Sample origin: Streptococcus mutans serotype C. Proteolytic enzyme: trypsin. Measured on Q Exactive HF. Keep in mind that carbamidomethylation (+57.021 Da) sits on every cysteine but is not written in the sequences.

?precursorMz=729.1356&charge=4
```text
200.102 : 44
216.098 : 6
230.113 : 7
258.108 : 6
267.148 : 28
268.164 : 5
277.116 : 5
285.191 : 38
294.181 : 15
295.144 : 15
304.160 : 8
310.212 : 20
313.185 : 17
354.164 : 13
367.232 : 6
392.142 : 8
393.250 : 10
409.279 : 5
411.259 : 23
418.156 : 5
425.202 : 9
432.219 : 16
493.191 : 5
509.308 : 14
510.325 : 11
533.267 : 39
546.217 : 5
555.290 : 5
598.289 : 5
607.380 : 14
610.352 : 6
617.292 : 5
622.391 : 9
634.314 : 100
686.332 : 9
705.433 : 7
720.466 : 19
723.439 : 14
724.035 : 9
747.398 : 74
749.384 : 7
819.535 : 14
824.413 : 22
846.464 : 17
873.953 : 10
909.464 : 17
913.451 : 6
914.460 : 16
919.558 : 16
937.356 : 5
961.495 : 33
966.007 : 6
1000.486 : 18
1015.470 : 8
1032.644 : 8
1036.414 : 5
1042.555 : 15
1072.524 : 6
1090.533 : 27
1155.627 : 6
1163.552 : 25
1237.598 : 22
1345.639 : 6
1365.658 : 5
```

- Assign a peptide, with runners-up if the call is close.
  AAGLPVITPVIVTNSDQFEDVLTTQER, probability 0.99

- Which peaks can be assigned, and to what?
  b3	200.102
int. TN	216.098
int. TQ	230.113
int. QE	258.108
int. GLP	268.164
int. FE	277.116
a4	285.191
y2	304.160
int. LPV	310.212
b4	313.185
int. GLPV	367.232
int. FED	392.142
int. PVIV	409.279
int. PVIT	411.259
int. TNSD	418.156
y3	432.219
b6	509.308
int. PVIVT	510.325
y4	533.267
int. PVITPV	607.380
y5-NH3	617.292
b7	622.391
y5	634.314
b8-H2O	705.433
b8	723.439
y6	747.398
y7	846.464
b10	919.558
y8	961.495
b11	1032.644
y9-H2O	1072.524
y9	1090.533
y10	1237.598
y11	1365.658

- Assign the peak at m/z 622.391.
  Assignment for m/z 622.391: b7, i.e. the first 7 residues (AAGLPVI), charge 1+.

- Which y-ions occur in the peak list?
  y2, y3, y4, y5, y6, y7, y8, y9, y10 and y11.

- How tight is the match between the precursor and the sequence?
  That is an error of +0.1 ppm, since the calculated m/z is 729.1356.